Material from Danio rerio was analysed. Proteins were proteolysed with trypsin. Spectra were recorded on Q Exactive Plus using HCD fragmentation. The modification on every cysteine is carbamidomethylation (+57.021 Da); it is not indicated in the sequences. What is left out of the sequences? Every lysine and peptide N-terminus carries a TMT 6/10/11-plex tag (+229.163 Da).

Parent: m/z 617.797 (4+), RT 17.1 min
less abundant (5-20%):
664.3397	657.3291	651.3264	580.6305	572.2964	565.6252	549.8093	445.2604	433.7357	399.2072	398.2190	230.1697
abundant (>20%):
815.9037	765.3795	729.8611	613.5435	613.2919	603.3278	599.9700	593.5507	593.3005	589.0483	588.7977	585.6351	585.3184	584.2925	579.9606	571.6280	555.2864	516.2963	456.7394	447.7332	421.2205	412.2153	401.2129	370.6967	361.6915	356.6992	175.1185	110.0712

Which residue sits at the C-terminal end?
Arginine, i.e. R.

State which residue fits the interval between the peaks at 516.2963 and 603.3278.
The interval measures 87.0315 and matches serine (S), residue mass 87.0320.

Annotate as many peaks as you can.
Imm-H 110.0712, y1 175.1185, intact tag 230.1697, b5-18(2+) 361.6915, b5(2+) 370.6967, y3 401.2129, b6-18(2+) 412.2153, b6(2+) 421.2205, b2 445.2604, b7-18(2+) 447.7332, b7(2+) 456.7394, b3 516.2963, y8-98(2+) 549.8093, y5-98 555.2864, b4-18 585.3184, prec-98(4+) 593.3005, prec-98(4+) 13C 593.5507, b4 603.3278, prec-18(4+) 613.2919, prec-17(4+) 613.5435, y10-98(2+) 664.3397, y11-98(2+) 729.8611, y12-98(2+) 765.3795, y13-98(2+) 815.9037

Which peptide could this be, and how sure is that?
NTASHTAMNDKADAT[Phospho]PER
Confidence: confident, 99%